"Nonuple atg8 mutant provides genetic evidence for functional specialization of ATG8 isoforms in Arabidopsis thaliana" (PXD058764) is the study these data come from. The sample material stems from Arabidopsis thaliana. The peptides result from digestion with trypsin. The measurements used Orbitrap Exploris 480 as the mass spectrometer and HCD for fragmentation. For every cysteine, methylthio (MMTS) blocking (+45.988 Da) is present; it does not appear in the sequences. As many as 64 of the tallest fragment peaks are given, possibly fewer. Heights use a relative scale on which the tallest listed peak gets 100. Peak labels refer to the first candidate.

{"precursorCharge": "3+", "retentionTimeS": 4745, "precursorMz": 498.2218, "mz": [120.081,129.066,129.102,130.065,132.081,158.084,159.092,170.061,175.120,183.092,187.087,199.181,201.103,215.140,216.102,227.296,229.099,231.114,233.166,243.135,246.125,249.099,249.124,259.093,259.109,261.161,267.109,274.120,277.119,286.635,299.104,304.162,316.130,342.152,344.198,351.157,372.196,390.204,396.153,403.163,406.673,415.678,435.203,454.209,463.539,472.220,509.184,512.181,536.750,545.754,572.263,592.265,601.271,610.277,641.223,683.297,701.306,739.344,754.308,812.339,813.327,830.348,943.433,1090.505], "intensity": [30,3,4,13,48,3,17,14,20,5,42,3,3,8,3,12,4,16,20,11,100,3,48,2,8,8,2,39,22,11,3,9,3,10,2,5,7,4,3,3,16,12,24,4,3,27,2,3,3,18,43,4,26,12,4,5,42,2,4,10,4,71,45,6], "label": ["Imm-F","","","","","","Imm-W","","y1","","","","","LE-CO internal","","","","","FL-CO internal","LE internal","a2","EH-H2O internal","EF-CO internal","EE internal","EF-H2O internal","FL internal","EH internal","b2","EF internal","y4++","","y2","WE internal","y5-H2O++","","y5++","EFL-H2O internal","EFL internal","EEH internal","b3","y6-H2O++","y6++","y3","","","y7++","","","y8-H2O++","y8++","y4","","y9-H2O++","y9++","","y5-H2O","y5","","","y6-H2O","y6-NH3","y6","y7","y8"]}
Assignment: SWEFLEEHMER
Reliability: very strong
Calculated mass: 1491.6453 Da | Share of listed intensity explained: 79% | Cleavages seen: 9 of 10 | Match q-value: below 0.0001 | Source protein: Acetyl-CoA carboxylase 1 (ACC1, Q38970) | Species: Arabidopsis thaliana | Measured neutral mass: 1491.644 Da | Peptide ends: one end was not made by the enzyme | Order taken from the database: S1-W2